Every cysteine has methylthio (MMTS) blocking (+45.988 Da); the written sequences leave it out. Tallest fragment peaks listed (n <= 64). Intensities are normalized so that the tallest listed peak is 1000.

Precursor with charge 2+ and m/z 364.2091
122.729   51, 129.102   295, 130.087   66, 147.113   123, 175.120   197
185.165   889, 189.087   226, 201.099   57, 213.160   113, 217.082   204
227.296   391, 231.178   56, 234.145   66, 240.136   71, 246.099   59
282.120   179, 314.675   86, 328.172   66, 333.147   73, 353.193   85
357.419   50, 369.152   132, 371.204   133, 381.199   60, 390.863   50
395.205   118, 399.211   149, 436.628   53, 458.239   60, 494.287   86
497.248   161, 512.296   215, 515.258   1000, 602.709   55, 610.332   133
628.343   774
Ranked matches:
1. VLGSHSK - high
Theoretical neutral mass: 726.4024 Da
Bond coverage: 6 of 6
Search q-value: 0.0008
Neutral mass: 726.404 Da
Stretches of unproven order: none
Identified fragments: 129.102 y1-H2O, 130.087 y1-NH3, 147.113 y1, 185.165 a2, 213.160 b2, 234.145 y2, 282.120 int GSH, 314.675 y6^2, 353.193 y3-H2O, 369.152 int GSHS, 371.204 y3, 395.205 int LGSH, 458.239 y4, 497.248 y5-H2O, 515.258 y5, 610.332 y6-H2O, 628.343 y6

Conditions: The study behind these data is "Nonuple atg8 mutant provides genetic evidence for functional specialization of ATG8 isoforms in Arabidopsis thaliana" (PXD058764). Source species: Arabidopsis thaliana. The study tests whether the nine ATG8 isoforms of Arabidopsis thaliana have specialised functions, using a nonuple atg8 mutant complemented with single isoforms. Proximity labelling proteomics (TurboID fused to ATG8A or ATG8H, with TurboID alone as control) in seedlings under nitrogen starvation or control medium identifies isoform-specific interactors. Recorded for this sample: strain: Col-0; material: seedlings, 7-day-old; extract: streptavidin pull-down of biotinylated proteins, on-bead trypsin digest. Proteolysis: trypsin. Mass spectrometer Orbitrap Exploris 480, fragmentation HCD.